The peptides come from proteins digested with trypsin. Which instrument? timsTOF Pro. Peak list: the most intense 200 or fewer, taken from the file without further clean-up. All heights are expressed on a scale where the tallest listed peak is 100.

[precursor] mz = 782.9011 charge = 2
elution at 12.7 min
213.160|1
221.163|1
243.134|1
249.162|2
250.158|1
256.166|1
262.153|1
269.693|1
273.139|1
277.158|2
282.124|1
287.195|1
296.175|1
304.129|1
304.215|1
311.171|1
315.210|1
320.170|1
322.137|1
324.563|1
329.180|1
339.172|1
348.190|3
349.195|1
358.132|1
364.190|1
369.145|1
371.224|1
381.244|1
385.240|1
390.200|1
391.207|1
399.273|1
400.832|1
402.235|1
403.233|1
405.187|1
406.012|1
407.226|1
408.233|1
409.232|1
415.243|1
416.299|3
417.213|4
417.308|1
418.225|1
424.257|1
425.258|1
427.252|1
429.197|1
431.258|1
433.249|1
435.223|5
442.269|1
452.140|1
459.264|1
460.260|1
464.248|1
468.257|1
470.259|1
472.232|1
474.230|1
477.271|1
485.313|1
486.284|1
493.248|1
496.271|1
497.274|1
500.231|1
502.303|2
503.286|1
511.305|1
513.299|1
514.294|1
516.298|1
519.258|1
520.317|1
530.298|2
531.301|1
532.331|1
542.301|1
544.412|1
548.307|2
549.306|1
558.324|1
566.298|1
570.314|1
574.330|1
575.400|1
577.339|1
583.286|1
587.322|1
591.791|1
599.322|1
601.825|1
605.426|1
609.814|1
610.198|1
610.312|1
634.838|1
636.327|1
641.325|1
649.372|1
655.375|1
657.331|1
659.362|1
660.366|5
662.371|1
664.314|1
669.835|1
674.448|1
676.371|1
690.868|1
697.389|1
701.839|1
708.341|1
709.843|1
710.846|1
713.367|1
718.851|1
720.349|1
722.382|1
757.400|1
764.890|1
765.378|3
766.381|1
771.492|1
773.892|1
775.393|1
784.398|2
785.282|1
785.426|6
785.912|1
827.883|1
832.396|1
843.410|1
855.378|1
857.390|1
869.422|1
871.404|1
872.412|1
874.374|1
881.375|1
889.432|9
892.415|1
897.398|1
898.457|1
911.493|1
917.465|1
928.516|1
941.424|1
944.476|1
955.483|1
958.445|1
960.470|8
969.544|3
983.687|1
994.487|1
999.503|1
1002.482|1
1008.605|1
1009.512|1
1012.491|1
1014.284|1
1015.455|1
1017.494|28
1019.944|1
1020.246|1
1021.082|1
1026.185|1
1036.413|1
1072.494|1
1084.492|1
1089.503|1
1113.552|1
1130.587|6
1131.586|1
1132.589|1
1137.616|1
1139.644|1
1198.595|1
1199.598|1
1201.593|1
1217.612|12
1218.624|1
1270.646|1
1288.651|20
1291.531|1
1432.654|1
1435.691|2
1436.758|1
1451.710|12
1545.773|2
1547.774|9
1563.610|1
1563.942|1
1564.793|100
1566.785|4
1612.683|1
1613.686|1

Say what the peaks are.
416.299 → y3 +IRK
660.366 → y5 +ED
775.393 → y6 +D
889.432 → y7 +N
960.470 → y8 +A
1017.494 → y9 +G
1130.587 → y10 +L
1217.612 → y11 +S
1288.651 → y12 +A
1451.710 → y13 +Y
277.158 → b2 +LY
348.190 → b3 +A
435.223 → b4 +S
548.307 → b5 +L
676.371 → b7 +GA
709.843 → b13²⁺
399.273 → y3-NH3
514.294 → y4-NH3
872.412 → y7-NH3
472.232 → y8-NH3²⁺
999.503 → y9-H2O
1113.552 → y10-NH3
1270.646 → y12-H2O
636.327 → y12-NH3²⁺
417.213 → b4-H2O
530.298 → b5-H2O
587.322 → b6-H2O
249.162 → a2
407.226 → a4
773.892 → p-H2O²⁺
1564.793 → p
304.129 → int(YAS-H2O)
322.137 → int(YAS)
329.180 → int(ASLG)
358.132 → int(GAND)
408.233 → a4 M+1
531.301 → b5-H2O M+1
549.306 → b5 M+1
1131.586 → y10 M+1
1132.589 → y10 M+2
1218.624 → y11 M+1

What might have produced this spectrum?
LYASLGANDEDIRK (0.99)

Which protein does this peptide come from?
Armadillo repeat-containing protein 8 (Armc8, Q9DBR3), residues 364 to 377.

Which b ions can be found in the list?
b2, b3, b4, b5, b7 and b13.

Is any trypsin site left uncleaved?
1 in total, after R13.

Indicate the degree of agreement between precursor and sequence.
The calculated value is m/z 782.9019, and the resulting error is -1.0 ppm.